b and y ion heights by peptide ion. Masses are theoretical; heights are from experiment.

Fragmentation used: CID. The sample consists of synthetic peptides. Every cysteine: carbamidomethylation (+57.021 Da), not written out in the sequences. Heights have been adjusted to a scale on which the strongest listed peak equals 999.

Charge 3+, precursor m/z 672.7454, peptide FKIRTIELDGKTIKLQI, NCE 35
195.131 Th / 36 b3++
251.173 Th / 24 y4++
260.160 Th / 405 y2
273.182 Th / 17 b4++
276.171 Th / 61 b2
358.239 Th / 41 y6++
373.245 Th / 143 y3
380.247 Th / 118 b6++
389.255 Th / 76 b3
422.287 Th / 88 y7++
450.797 Th / 623 y8++
501.311 Th / 365 b8++
501.340 Th / 365 y4
508.311 Th / 343 y9++
545.356 Th / 229 b4
558.824 Th / 485 b9++
564.853 Th / 267 y10++
587.335 Th / 281 b10++
614.424 Th / 688 y5
629.374 Th / 999 y11++
646.404 Th / 641 b5
651.382 Th / 728 b11++
701.906 Th / 215 b12++
715.471 Th / 691 y6
736.440 Th / 100 y13++
758.448 Th / 465 b13++
759.488 Th / 211 b6
814.491 Th / 117 y14++
822.496 Th / 458 b14++
843.566 Th / 172 y7
871.033 Th / 544 y15++
879.038 Th / 631 b15++
888.530 Th / 650 b7
900.588 Th / 261 y8
935.080 Th / 200 y16++
943.067 Th / 433 b16++
1001.614 Th / 288 b8
1015.615 Th / 155 y9
1116.641 Th / 867 b9
1128.699 Th / 17 y10
1173.663 Th / 131 b10
1257.741 Th / 7 y11
1301.758 Th / 25 b11
1402.805 Th / 5 b12
1471.873 Th / 2 y13

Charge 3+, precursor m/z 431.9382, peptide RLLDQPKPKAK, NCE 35
147.113 Th / 16 y1
173.626 Th / 1 y3++
192.142 Th / 1 b3++
218.150 Th / 20 y2
222.152 Th / 1 y4++
249.655 Th / 4 b4++
270.192 Th / 17 b2
286.200 Th / 3 y5++
313.685 Th / 14 b5++
334.726 Th / 42 y6++
346.245 Th / 4 y3
362.211 Th / 10 b6++
383.277 Th / 66 b3
398.756 Th / 77 y7++
426.259 Th / 999 b7++
443.298 Th / 122 y4
456.269 Th / 3 y8++
474.785 Th / 10 b8++
498.303 Th / 665 b4
512.811 Th / 6 y9++
538.832 Th / 194 b9++
569.353 Th / 15 y10++
571.393 Th / 12 y5
574.351 Th / 399 b10++
626.362 Th / 260 b5
668.445 Th / 41 y6
723.415 Th / 5 b6
796.504 Th / 1 y7
851.510 Th / 54 b7
911.531 Th / 1 y8
948.562 Th / 1 b8
1024.615 Th / 1 y9
1137.699 Th / 1 y10

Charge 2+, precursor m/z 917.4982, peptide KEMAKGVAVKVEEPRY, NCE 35
258.145 Th / 19 b2
338.182 Th / 208 y2
389.185 Th / 39 b3
408.226 Th / 22 b8++
435.235 Th / 999 y3
460.222 Th / 184 b4
510.280 Th / 30 y8++
521.807 Th / 15 b10++
564.278 Th / 260 y4
571.342 Th / 49 b11++
588.317 Th / 467 b5
595.332 Th / 17 y10++
623.843 Th / 48 y11++
645.339 Th / 55 b6
687.891 Th / 90 y12++
693.320 Th / 247 y5
700.384 Th / 36 b13++
723.409 Th / 128 y13++
744.407 Th / 334 b7
748.911 Th / 34 b14++
788.929 Th / 800 y14++
792.389 Th / 439 y6
815.444 Th / 211 b8
826.961 Th / 466 b15++
853.451 Th / 599 y15++
920.484 Th / 54 y7

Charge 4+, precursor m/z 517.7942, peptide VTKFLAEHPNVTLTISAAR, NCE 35
159.100 Th / 10 y3++
165.113 Th / 1 b3++
175.119 Th / 43 y1
201.123 Th / 29 b2
202.616 Th / 77 y4++
246.156 Th / 83 y2
259.158 Th / 121 y5++
295.189 Th / 2 b5++
309.508 Th / 96 b8+++
309.682 Th / 96 y6++
317.193 Th / 237 y3
329.218 Th / 65 b3
341.859 Th / 14 b9+++
366.224 Th / 14 y7++
379.873 Th / 11 b10+++
395.229 Th / 6 b7++
404.225 Th / 999 y4
412.896 Th / 11 b11+++
427.242 Th / 19 y12+++
446.579 Th / 93 b12+++
463.758 Th / 112 b8++
466.282 Th / 27 y9++
470.256 Th / 32 y13+++
476.287 Th / 23 b4
484.273 Th / 78 b13+++
493.935 Th / 55 y14+++
512.285 Th / 8 b9++
517.956 Th / 3 b14+++
523.304 Th / 10 y10++
531.630 Th / 5 y15+++
555.651 Th / 423 b15+++
569.306 Th / 28 b10++
571.830 Th / 24 y11++
580.653 Th / 13 y16+++
584.661 Th / 559 b16+++
589.371 Th / 29 b5
608.340 Th / 64 b17+++
618.357 Th / 169 y6
623.351 Th / 89 y17+++
640.359 Th / 17 y12++
657.034 Th / 13 y18+++
660.408 Th / 125 b6
669.364 Th / 179 b12++
725.906 Th / 548 b13++
731.441 Th / 38 y7
776.430 Th / 807 b14++
789.451 Th / 22 b7
832.972 Th / 263 b15++
870.476 Th / 7 y16++
876.488 Th / 11 b16++
926.509 Th / 7 b8
947.525 Th / 1 b18++
1023.562 Th / 1 b9

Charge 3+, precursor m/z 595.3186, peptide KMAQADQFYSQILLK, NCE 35
187.144 Th / 18 y3++
230.123 Th / 5 b4++
260.143 Th / 246 b2
260.197 Th / 246 y2
323.155 Th / 37 b6++
331.180 Th / 68 b3
351.231 Th / 72 y6++
373.281 Th / 148 y3
387.184 Th / 160 b7++
432.763 Th / 404 y7++
459.238 Th / 109 b4
460.718 Th / 342 b8++
486.365 Th / 134 y4
506.297 Th / 204 y8++
530.276 Th / 112 b5
542.250 Th / 399 b9++
570.327 Th / 136 y9++
585.766 Th / 415 b10++
614.424 Th / 144 y5
627.840 Th / 20 y10++
645.302 Th / 143 b6
649.795 Th / 96 b11++
663.359 Th / 56 y11++
701.456 Th / 844 y6
706.337 Th / 171 b12++
727.388 Th / 52 y12++
762.879 Th / 999 b13++
762.906 Th / 999 y13++
773.361 Th / 293 b7
819.421 Th / 956 b14++
828.427 Th / 47 y14++
864.519 Th / 706 y7
920.429 Th / 256 b8
1011.587 Th / 153 y8
1083.493 Th / 35 b9
1139.646 Th / 5 y9
1170.525 Th / 12 b10
1298.583 Th / 1 b11
1325.710 Th / 1 y11
1411.667 Th / 4 b12

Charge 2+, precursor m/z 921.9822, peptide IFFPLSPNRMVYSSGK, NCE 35
261.160 Th / 18 b2
291.166 Th / 30 y3
378.198 Th / 85 y4
408.228 Th / 25 b3
464.239 Th / 5 y8++
505.281 Th / 31 b4
521.261 Th / 5 y9++
536.801 Th / 6 b9++
541.262 Th / 167 y5
569.787 Th / 16 y10++
602.321 Th / 9 b10++
613.303 Th / 75 y11++
618.365 Th / 39 b5
640.330 Th / 48 y6
669.845 Th / 37 y12++
705.397 Th / 32 b6
718.372 Th / 999 y13++
733.387 Th / 27 b12++
771.371 Th / 52 y7
791.906 Th / 748 y14++
802.450 Th / 18 b7
820.419 Th / 61 b14++
865.440 Th / 153 y15++
927.472 Th / 13 y8
1041.515 Th / 26 y9
1072.594 Th / 29 b9
1138.567 Th / 316 y10
1203.634 Th / 74 b10
1225.599 Th / 216 y11
1302.703 Th / 331 b11
1338.683 Th / 62 y12
1435.736 Th / 349 y13
1465.766 Th / 181 b12
1552.798 Th / 112 b13
1582.805 Th / 60 y14
1639.830 Th / 104 b14
1696.852 Th / 52 b15
1729.873 Th / 1 y15

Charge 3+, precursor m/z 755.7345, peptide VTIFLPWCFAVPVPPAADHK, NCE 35
271.140 Th / 1 y5++
284.172 Th / 9 y2
314.207 Th / 7 b3
319.666 Th / 1 y6++
368.193 Th / 46 y7++
399.199 Th / 3 y3
461.276 Th / 38 b4
466.253 Th / 55 y9++
470.236 Th / 2 y4
515.788 Th / 15 y10++
541.273 Th / 3 y5
551.306 Th / 2 y11++
574.360 Th / 76 b5
624.840 Th / 13 y12++
638.326 Th / 12 y6
671.413 Th / 11 b6
704.856 Th / 7 y13++
735.378 Th / 82 y7
797.895 Th / 20 y14++
834.447 Th / 5 y8
846.422 Th / 999 y15++
857.492 Th / 3 b7
902.964 Th / 378 y16++
931.500 Th / 223 y9
976.498 Th / 673 y17++
1017.523 Th / 4 b8
1030.568 Th / 7 y10
1033.040 Th / 577 y18++
1060.045 Th / 2 b19++
1083.564 Th / 51 y19++
1101.605 Th / 2 y11
1164.591 Th / 4 b9
1235.628 Th / 30 b10
1248.674 Th / 2 y12
1334.697 Th / 27 b11
1408.704 Th / 4 y13
1431.749 Th / 1 b12
1530.818 Th / 6 b13
1691.836 Th / 1 y15

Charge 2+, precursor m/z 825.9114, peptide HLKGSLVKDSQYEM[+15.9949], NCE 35
251.150 Th / 75 b2
295.096 Th / 24 y2
368.229 Th / 20 b7++
379.245 Th / 20 b3
432.277 Th / 21 b8++
436.267 Th / 28 b4
458.159 Th / 79 y3
508.224 Th / 50 y8++
523.299 Th / 29 b5
533.306 Th / 18 b10++
586.218 Th / 30 y4
597.336 Th / 833 b11++
608.282 Th / 27 y10++
636.383 Th / 63 b6
673.250 Th / 107 y5
678.867 Th / 90 b12++
700.840 Th / 216 y12++
735.451 Th / 256 b7
743.388 Th / 999 b13++
757.382 Th / 206 y13++
788.277 Th / 43 y6
863.546 Th / 92 b8
916.372 Th / 175 y7
978.573 Th / 146 b9
1015.440 Th / 70 y8
1065.605 Th / 30 b10
1128.524 Th / 47 y9
1193.664 Th / 116 b11
1215.556 Th / 20 y10
1272.578 Th / 218 y11
1356.727 Th / 62 b12
1400.673 Th / 185 y12
1485.770 Th / 6 b13

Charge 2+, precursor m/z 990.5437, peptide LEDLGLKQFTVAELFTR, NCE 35
358.161 Th / 76 b3
423.235 Th / 66 y3
449.256 Th / 4 b8++
471.245 Th / 11 b4
528.266 Th / 73 b5
536.319 Th / 192 y4
542.295 Th / 1 y9++
573.314 Th / 1 b10++
606.325 Th / 3 y10++
641.350 Th / 148 b6
658.366 Th / 14 b12++
665.362 Th / 105 y5
670.372 Th / 113 y11++
726.914 Th / 47 y12++
736.399 Th / 291 y6
755.425 Th / 56 y13++
769.445 Th / 62 b7
779.430 Th / 6 b14++
811.967 Th / 690 y14++
835.467 Th / 151 y7
852.964 Th / 15 b15++
869.480 Th / 447 y15++
897.504 Th / 160 b8
903.488 Th / 15 b16++
934.002 Th / 70 y16++
936.515 Th / 399 y8
1044.572 Th / 79 b9
1083.583 Th / 638 y9
1145.620 Th / 28 b10
1211.642 Th / 999 y10
1244.688 Th / 82 b11
1315.726 Th / 44 b12
1339.737 Th / 526 y11
1444.768 Th / 77 b13
1452.821 Th / 69 y12
1509.842 Th / 142 y13
1557.852 Th / 41 b14
1622.927 Th / 9 y14
1704.921 Th / 21 b15
1737.953 Th / 9 y15
1805.968 Th / 18 b16